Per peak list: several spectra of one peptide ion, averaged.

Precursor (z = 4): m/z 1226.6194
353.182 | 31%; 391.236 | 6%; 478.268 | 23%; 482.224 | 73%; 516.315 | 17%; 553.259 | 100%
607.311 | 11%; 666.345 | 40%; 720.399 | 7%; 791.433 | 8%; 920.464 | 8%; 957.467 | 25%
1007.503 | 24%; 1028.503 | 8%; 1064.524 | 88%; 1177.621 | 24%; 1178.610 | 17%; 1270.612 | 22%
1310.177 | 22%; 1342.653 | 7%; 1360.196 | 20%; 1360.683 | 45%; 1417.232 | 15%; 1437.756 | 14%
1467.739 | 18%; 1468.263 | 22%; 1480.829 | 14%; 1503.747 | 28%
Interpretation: Q[Gln->pyro-Glu]IQEALQYAN[Deamidated]QAQVTKPQIQQTGEDITQDTLFLLGSEALESMIK (90%)
Mods: cyclisation to pyroglutamate on Q1 and deamidation on N10; Chemical formula: C214H344N54O75S; Protein's organism: Escherichia coli; Residues the ladder does not order: Q1-Q3, Q7-Y8, N10-L31, F32-L33, M42-K44
Matched peaks:
mz,ion
553.26,b5
1064.52,y10
482.22,b4
666.35,b6
353.18,b3
957.47,b8
1177.62,y11
1007.50,y9
478.27,y4
1178.61,y11 isotope
1437.76,y13
607.31,y5
1028.50,b9
920.46,y8
791.43,y7
720.40,y6
391.24,y3

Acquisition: The biological source of the sample is Escherichia coli. Dissociation method: HCD.